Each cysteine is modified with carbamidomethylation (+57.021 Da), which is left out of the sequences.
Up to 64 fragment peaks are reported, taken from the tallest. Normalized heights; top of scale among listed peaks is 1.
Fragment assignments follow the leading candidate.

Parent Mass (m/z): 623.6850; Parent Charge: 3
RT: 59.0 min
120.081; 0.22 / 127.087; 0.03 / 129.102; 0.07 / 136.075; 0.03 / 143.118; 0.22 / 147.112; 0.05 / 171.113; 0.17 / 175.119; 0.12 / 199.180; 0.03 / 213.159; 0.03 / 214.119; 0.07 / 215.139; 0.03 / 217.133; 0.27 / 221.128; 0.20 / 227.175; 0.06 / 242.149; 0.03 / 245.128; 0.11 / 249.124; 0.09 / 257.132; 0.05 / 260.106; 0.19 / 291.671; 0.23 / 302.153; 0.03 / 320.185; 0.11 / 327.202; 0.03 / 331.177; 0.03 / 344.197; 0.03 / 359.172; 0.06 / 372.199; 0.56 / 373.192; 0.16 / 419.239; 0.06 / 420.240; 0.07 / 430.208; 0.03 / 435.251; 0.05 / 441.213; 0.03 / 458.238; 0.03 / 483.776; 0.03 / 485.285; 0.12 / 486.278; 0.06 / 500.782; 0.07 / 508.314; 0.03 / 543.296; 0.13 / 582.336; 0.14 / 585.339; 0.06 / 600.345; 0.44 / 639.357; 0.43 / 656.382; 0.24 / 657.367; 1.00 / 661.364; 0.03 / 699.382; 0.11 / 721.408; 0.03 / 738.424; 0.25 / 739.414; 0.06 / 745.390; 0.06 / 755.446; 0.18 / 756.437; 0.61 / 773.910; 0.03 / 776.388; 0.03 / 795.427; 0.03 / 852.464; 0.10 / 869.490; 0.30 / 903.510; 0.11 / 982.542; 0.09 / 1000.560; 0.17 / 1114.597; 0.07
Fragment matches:
mz,ion
175.119,y1 +R
600.345,y5
657.367,y6 +G
756.437,y7 +V
903.510,y8 +F
1000.560,y9 +P
500.782,y9++
1114.597,y10 +N
171.113,b2 +AV
302.153,b3 +M
430.208,b4 +Q
543.296,b5 +L
656.382,b6 +L
755.446,b7 +V
869.490,b8 +N
372.199,y3-H2O
485.285,y4-H2O
582.336,y5-H2O
291.671,y5-H2O++
320.185,y6-H2O++
739.414,y7-NH3
982.542,y9-H2O
639.357,b6-NH3
738.424,b7-NH3
852.464,b8-NH3
143.118,a2
199.180,int. LL-CO
213.159,int. LV
214.119,int. VN
215.139,int. LT
217.133,int. PF-CO
227.175,int. LL
242.149,int. QL
245.128,int. PF
260.106,int. MQ
327.202,int. LVN
344.197,int. PFV
359.172,int. VMQ
373.192,int. MQL
458.238,int. VNPF
120.081,imm F
Top hit: AVMQLLVNPFVGPLTNR
Confidence in the match: very strong
Modifications: none
Monoisotopic mass: 1868.0342 Da
Mass error: -0.6 ppm
Backbone bonds with an ion: 12 of 16
Measured neutral mass: 1868.033 Da

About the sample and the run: The sample analysed here came from Homo sapiens. Proteins were digested with trypsin. MS2 fragmentation method: HCD.